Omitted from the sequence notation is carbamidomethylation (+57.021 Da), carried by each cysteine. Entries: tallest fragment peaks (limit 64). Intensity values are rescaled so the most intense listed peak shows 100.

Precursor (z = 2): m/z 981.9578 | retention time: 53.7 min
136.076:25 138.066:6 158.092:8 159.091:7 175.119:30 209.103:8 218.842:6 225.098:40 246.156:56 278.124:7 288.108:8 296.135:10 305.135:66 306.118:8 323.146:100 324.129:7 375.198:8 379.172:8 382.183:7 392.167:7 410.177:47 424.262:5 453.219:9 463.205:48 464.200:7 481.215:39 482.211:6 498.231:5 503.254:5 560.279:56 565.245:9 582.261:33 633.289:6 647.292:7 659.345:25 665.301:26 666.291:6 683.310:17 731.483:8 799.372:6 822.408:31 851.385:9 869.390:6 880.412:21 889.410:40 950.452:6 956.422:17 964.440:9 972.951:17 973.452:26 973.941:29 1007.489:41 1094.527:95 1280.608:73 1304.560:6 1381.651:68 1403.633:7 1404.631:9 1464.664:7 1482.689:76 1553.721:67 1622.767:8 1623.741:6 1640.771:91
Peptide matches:
1. NAHSATTWSGQYVGGAEAR, 0.99
Molecular formula: C83H123N27O29; Error: +1.6 ppm; Source protein: Streptavidin (P22629); Residues: 109-127; Observed mass: 1961.901 Da; Order taken from the database: N1-A2, G10-Q11, G15-A16
Interpreted peaks: [(136.076, "immonium Y"), (158.092, "a2+"), (159.091, "immonium W"), (175.119, "y1+"), (209.103, "internal AH"), (225.098, "internal HS"), (246.156, "y2+"), (278.124, "internal AHS-H2O"), (296.135, "internal AHS"), (305.135, "b3-H2O+"), (306.118, "b3-NH3+"), (323.146, "b3+"), (375.198, "y3+"), (382.183, "a4+"), (392.167, "b4-H2O+"), (410.177, "b4+"), (453.219, "a5+"), (463.205, "b5-H2O+"), (481.215, "b5+"), (503.254, "y5+"), (560.279, "y6+"), (582.261, "b6+"), (659.345, "y7+"), (665.301, "b7-H2O+"), (666.291, "b7-NH3+"), (683.310, "b7+"), (822.408, "y8+"), (851.385, "b8-H2O+"), (869.390, "b8+"), (880.412, "y17-H2O++"), (889.410, "y17++"), (956.422, "b9+"), (972.951, "precursor-H2O++"), (973.452, "precursor-NH3++"), (1007.489, "y10+"), (1094.527, "y11+"), (1280.608, "y12+"), (1304.560, "b12+"), (1381.651, "y13+"), (1403.633, "b13+"), (1404.631, "b13+ isotope"), (1482.689, "y14+"), (1553.721, "y15+"), (1622.767, "y16-H2O+"), (1623.741, "y16-NH3+"), (1640.771, "y16+")]

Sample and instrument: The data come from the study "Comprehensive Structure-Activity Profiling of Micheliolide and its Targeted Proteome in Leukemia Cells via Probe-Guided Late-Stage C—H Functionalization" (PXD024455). Species: Homo sapiens. enzyme=trypsin. MS instrument: Q Exactive Plus | fragmentation: HCD.